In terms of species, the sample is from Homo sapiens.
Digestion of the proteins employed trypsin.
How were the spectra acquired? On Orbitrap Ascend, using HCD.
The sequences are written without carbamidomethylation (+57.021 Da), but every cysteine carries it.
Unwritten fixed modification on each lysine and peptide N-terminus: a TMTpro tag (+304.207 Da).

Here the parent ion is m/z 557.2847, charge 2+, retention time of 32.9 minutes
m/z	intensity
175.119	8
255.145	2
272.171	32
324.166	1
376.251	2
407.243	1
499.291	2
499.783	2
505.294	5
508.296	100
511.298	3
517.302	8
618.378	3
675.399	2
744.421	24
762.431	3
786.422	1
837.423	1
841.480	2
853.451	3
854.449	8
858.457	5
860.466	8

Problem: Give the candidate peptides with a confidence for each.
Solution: AELGS[Phospho]PR
P(correct): 0.99

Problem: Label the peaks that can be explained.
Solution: 175.119 -> y1; 255.145 -> y2-NH3; 272.171 -> y2; 376.251 -> b1; 505.294 -> b2; 508.296 -> p-H3PO4++; 511.298 -> y5-H3PO4; 618.378 -> b3; 675.399 -> b4; 744.421 -> b5-H3PO4; 841.480 -> b6-H3PO4